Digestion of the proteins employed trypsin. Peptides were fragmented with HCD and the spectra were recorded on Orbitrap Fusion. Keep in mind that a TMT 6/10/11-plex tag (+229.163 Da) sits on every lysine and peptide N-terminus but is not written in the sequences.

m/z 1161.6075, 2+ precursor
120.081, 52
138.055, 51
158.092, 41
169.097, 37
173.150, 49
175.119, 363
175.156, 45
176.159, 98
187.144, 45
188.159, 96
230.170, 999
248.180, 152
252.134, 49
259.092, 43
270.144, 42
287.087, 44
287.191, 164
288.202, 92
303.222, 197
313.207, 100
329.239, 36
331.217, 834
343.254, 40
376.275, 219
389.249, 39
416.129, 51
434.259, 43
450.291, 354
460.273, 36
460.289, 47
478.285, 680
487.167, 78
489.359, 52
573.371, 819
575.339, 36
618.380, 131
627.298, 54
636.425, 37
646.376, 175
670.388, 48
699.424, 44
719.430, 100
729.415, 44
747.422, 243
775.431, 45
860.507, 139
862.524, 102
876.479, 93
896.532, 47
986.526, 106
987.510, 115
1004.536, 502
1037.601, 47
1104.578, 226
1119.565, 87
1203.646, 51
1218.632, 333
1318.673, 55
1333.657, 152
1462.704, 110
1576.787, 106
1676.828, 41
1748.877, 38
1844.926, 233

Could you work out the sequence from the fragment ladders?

A precursor at m/z 1161.6075 with charge 2+ means a neutral mass of 2321.200 Da.

y-ion ladder, read starting at the C-terminus, from H2O plus a proton (19.018):
y1 175.119: +156.101 = R
y2 288.202: +113.083 = L/I
y3 389.249: +101.047 = T
y4 460.289: +71.040 = A
y5 573.371: +113.082 = L/I
y7 775.431: +202.060 = possibly A + M, or C + V, or D + S (order not shown)
y8 876.479: +101.048 = T
y9 1004.536: +128.057 = Q
y10 1119.565: +115.029 = D
y11 1218.632: +99.067 = V
y12 1333.657: +115.025 = D
y13 1462.704: +129.047 = E
y15 1676.828: +214.124 = possibly L/I + T (order not shown)
y17 1844.926: +168.098 = possibly A + P (order not shown)
Interval from the last y ion to the full peptide (MH+): 477.28 = possibly F + T, after taking off the terminal +229.16 (order not shown)

From a start of one proton (1.007), the b ions read from the N-terminal end:
b1 331.217: +330.210 = T with the terminal +229.16
b2 478.285: +147.068 = F
b3 575.339: +97.054 = P
b4 646.376: +71.037 = A
b5 747.422: +101.046 = T
b6 860.507: +113.085 = L/I
b8 1104.578: +244.071 = possibly D + E, or M(+15.99) + P (order not shown)
b9 1203.646: +99.068 = V
b10 1318.673: +115.027 = D

These singly charged ions give only part of the sequence: TFPATLEDVDQT(202.060 Da)LATLR. Read L as L or I.

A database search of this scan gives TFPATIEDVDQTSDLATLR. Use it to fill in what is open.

Gap 202.060 -> SD (202.059)
The peptide's calculated mass is 2321.195 Da.

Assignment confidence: confident
Annotation:
| m/z | ion |
|---|---|
| 120.081 | immonium F |
| 158.092 | y1-NH3 |
| 169.097 | internal PA |
| 175.119 | y1 |
| 230.170 | tag ion |
| 252.134 | internal PAT-H2O |
| 270.144 | internal PAT |
| 288.202 | y2 |
| 303.222 | a1 |
| 331.217 | b1 |
| 389.249 | y3 |
| 450.291 | a2 |
| 460.273 | b2-H2O |
| 460.289 | y4 |
| 478.285 | b2 |
| 573.371 | y5 |
| 575.339 | b3 |
| 618.380 | a4 |
| 627.298 | internal PATIED |
| 646.376 | b4 |
| 670.388 | y6-H2O |
| 719.430 | a5 |
| 729.415 | b5-H2O |
| 747.422 | b5 |
| 775.431 | y7 |
| 860.507 | b6 |
| 876.479 | y8 |
| 986.526 | y9-H2O |
| 987.510 | y9-NH3 |
| 1004.536 | y9 |
| 1104.578 | b8 |
| 1119.565 | y10 |
| 1203.646 | b9 |
| 1218.632 | y11 |
| 1318.673 | b10 |
| 1333.657 | y12 |
| 1462.704 | y13 |
| 1676.828 | y15 |
| 1844.926 | y17 |